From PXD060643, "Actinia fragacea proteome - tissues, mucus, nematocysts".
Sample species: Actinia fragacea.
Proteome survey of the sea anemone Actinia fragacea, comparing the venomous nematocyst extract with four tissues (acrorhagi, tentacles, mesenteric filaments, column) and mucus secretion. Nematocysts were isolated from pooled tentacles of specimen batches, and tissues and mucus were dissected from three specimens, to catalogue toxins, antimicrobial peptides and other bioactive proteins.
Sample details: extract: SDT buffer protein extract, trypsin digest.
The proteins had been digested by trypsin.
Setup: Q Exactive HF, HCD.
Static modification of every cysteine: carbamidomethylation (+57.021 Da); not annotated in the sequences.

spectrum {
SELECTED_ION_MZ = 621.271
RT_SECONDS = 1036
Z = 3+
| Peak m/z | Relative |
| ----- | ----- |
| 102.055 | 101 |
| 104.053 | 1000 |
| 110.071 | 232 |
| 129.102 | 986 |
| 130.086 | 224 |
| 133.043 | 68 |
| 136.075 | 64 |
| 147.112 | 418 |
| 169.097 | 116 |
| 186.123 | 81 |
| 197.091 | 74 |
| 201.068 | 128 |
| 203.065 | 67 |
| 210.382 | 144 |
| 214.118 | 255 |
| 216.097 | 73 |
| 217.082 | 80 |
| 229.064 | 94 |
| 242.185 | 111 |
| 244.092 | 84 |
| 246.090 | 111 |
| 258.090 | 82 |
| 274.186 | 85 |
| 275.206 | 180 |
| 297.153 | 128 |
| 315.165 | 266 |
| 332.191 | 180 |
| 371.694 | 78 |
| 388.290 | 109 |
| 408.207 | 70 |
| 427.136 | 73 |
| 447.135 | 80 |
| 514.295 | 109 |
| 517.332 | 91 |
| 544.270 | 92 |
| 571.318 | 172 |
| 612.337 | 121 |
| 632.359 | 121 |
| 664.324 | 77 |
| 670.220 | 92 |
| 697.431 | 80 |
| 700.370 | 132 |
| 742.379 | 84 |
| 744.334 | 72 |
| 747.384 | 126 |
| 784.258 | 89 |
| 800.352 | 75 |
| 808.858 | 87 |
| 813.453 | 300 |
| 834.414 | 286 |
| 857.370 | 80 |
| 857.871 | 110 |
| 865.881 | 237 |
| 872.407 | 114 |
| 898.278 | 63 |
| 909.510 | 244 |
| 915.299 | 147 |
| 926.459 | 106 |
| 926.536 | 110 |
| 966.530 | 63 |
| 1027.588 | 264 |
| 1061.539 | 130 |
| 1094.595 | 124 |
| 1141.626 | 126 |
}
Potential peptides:
#1 MNECHENLSDDELKK, 0.99
Elemental formula: C74H120N22O30S2
Theoretical neutral mass: 1860.7982 Da
Intensity explained: 58%
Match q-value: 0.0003
Source protein: Calmodulin-like isoform X1 (LOC116309065, A0A6P8J5S5)
Cleavage: one end was not made by the enzyme
Interpreted peaks: 102.055 is E immonium | 104.053 is M immonium | 110.071 is H immonium | 129.102 is y1-H2O | 130.086 is y1-NH3 | 133.043 is C(cam) immonium | 147.112 is y1 | 229.064 is b2-NH3 | 246.090 is b2 | 275.206 is y2 | 297.153 is internal NLS-H2O | 315.165 is internal NLS | 388.290 is y3 | 427.136 is internal ECH | 447.135 is internal SDDE | 517.332 is y4 | 632.359 is y5 | 664.324 is y11 2+ | 744.334 is y12 2+ | 747.384 is y6 | 800.352 is y13-NH3 2+ | 808.858 is y13 2+ | 834.414 is y7 | 857.370 is y14-NH3 2+ | 857.871 is y14-NH3 2+ isotope | 865.881 is y14 2+ | 898.278 is b7-NH3 | 915.299 is b7 | 1061.539 is y9